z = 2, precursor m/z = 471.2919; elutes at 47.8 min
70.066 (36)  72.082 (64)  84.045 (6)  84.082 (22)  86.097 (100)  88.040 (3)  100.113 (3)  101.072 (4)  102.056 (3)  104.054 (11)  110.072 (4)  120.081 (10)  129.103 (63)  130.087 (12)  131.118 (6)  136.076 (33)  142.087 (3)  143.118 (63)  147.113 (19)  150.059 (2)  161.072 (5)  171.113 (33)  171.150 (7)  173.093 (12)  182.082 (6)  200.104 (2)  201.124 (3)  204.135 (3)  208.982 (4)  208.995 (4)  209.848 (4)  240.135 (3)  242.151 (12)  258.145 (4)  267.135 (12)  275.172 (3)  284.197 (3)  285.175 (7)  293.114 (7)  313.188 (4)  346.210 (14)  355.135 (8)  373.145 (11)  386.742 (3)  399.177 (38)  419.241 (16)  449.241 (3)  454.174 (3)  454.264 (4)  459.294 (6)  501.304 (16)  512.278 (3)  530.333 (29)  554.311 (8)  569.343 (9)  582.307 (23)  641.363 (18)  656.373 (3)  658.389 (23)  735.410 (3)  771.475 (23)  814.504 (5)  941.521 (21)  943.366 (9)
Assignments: 147.113 = y1, 275.172 = y2, 346.210 = y3, 459.294 = y4, 530.333 = y5, 658.389 = y6, 771.475 = y7, 171.113 = b2, 284.197 = b3, 129.103 = y1-H2O, 130.087 = y1-NH3, 258.145 = y2-NH3, 641.363 = y6-NH3, 143.118 = a2, 200.104 = internal QA, 242.151 = internal IQ, 313.188 = internal IQA, 72.082 = Imm-V, 84.045 = Imm-Q-NH3, 84.082 = Imm-K-NH3, 86.097 = Imm-L/I, 101.072 = Imm-Q
Call: AVIQALAQK
Conf.: very strong
Could also be: -
PTMs: none
Molecular formula: C42H76N12O12
Calculated mass: 940.5706 Da
Mass error: -1.4 ppm
From protein: Calmodulin-regulated spectrin-associated protein 2 (CAMSAP2, Q08AD1)
Protein's organism: Homo sapiens
Precursor neutral mass: 940.569 Da

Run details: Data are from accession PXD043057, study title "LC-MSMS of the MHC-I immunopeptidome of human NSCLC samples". Species: Homo sapiens. Experimental condition: material: lung tumor tissue; clinical group: non-small cell lung carcinoma; extract: MHC class I immunoprecipitation (W6/32), eluted peptides. The spectra come from peptides that were not subjected to protease digestion. Analysis was carried out on orbitrap.